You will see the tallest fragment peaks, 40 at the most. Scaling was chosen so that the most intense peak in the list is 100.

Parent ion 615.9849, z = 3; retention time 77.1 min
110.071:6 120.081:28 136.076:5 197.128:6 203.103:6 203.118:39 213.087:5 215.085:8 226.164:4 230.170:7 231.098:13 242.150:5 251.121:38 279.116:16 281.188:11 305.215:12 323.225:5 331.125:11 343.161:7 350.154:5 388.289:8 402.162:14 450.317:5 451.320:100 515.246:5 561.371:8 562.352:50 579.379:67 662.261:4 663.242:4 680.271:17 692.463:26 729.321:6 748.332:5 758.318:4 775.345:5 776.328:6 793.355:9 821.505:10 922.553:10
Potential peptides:
1. FMATNDLMTELQK[TMTpro]: high, 99%
Formula: C74[13C]7H133N17[15N]2O25S2
Error: -0.4 ppm
Cleavages seen: 9 of 12
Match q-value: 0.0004
Protein: Cullin-associated NEDD8-dissociated protein 1 (Cand1, P97536)
Residues: 24-36
Taxon: Rattus norvegicus
Neutral mass: 1844.933 Da
Stretches of unproven order: F1-M2, T4-D6
Explained peaks: y(1) 451.320, y(2) 579.379, y(2)-NH3 562.352, a(2) 251.121, imm. F 120.081, y(3) 692.463, b(6) 680.271, b(2) 279.116, internal-ATND 402.162, internal-TE 231.098, tag ion 305.215, internal-TND 331.125, y(5) 922.553, y(4) 821.505, b(7) 793.355, y(2)-H2O 561.371, internal-NDL 343.161, internal-TE-CO 203.103, b(7)-NH3 776.328, b(3) 350.154, internal-LQ 242.150, b(7)-H2O 775.345, internal-TE-H2O 213.087, b(6)-H2O 662.261, b(6)-NH3 663.242, y(1)++ 226.164

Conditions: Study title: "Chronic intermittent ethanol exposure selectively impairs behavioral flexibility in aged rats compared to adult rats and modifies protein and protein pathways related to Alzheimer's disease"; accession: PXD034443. The sample is from Rattus norvegicus. Recorded for this sample: material: hippocampus; time: young adult (8 weeks old at start); tmt mix: ethanol gavage and water gavage rats; fraction: 23. Protein digestion was performed with trypsin. The experiment used Q Exactive HF as its mass spectrometer.